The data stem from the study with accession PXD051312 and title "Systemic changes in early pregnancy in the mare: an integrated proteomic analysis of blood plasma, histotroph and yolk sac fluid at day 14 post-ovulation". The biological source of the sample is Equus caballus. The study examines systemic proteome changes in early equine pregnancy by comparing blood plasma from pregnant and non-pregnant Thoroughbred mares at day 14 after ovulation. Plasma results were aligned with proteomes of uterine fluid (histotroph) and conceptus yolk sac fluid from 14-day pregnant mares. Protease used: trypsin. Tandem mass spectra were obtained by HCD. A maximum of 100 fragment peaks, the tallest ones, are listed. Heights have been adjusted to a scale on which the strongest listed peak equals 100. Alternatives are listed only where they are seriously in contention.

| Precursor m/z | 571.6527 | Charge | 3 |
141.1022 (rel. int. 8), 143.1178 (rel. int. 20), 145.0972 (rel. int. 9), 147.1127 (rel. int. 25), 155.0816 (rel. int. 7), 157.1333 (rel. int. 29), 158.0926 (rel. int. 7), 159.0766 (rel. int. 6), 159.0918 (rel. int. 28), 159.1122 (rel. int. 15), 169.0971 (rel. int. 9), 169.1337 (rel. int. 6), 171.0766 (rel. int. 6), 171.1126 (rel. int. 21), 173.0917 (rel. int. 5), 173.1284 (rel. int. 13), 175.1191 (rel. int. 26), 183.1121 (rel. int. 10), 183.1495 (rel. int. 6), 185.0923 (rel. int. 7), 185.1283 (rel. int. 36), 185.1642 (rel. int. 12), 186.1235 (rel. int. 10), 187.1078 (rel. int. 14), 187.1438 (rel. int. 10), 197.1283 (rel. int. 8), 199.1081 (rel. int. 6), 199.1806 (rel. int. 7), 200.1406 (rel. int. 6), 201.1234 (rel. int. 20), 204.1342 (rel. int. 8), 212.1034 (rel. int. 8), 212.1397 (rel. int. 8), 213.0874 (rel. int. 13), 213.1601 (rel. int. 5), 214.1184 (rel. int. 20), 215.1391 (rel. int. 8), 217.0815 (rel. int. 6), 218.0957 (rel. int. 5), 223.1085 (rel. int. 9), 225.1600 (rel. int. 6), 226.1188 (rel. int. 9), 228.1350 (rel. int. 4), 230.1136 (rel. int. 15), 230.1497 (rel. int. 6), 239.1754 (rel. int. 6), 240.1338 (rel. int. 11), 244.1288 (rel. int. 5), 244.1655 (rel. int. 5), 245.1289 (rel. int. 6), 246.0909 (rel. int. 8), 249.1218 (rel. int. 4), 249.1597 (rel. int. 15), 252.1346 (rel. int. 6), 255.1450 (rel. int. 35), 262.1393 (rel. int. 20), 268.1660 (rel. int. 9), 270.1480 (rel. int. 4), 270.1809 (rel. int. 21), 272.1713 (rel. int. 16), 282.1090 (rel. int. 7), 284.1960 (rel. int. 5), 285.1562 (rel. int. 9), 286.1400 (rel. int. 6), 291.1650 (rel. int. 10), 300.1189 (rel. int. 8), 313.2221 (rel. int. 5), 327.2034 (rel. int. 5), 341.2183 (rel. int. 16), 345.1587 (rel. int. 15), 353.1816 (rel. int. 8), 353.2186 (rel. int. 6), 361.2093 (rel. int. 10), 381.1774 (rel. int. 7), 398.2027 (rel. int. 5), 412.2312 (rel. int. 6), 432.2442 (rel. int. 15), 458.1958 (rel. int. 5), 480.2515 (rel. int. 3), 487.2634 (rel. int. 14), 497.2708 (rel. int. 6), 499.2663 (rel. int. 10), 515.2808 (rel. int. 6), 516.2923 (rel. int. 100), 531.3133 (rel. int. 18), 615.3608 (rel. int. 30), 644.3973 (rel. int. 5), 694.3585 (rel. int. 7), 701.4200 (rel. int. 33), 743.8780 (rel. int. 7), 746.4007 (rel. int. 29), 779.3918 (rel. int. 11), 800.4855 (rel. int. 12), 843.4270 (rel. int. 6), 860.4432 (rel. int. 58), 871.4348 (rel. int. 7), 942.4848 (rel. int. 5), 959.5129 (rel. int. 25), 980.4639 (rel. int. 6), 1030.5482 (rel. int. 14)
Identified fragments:
147.1127  y1 +K
262.1393  y2 +D
361.2093  y3 +V
432.2442  y4 +A
531.3133  y5 +V
644.3973  y6 +I
701.4200  y7 +G
800.4855  y8 +V
187.1078  b2 +VS
515.2808  b5 +VTQ
244.1288  y2-18
169.0971  b2-18
268.1660  b3-18
497.2708  b5-18
159.1122  a2
Candidates: {"VSVTQPDSVVGIVAVDK": 0.99}
Chemical formula: C75H129N19O26
Calculated mass: 1711.9356 Da
Intensity explained: 16%
Bond coverage: 10 of 16
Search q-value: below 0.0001
Taxon: Equus caballus
Precursor neutral mass: 1711.936 Da
Order taken from the database: V1-S2, V3-Q5, P6-V9